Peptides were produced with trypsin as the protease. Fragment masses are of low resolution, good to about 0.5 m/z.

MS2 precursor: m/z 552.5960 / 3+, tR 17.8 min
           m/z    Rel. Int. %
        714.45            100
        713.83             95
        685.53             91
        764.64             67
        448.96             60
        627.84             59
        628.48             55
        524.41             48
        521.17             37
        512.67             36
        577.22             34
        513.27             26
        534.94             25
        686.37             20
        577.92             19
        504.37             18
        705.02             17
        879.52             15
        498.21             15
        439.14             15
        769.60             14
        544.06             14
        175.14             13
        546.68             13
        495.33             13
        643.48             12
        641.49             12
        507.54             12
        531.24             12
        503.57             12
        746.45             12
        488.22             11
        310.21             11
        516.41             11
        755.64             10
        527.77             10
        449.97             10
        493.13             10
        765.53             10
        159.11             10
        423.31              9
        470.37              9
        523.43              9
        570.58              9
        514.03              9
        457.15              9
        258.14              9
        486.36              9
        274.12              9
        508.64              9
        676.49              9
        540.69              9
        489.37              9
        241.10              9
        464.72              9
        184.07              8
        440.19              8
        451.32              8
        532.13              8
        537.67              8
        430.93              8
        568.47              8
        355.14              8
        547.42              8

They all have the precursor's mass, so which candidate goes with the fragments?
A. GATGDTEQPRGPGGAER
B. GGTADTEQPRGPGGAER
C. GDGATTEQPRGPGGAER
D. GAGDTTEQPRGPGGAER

GATGDTEQPRGPGGAER, candidate A.

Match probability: 99%
Marked peaks:
175.14 → y1
448.96 → y9 2+
507.54 → b10 2+
512.67 → y10 2+
577.22 → y11 2+
627.84 → y12 2+
641.49 → b14 2+
643.48 → y7
685.53 → y13 2+
713.83 → y14 2+
764.64 → y15 2+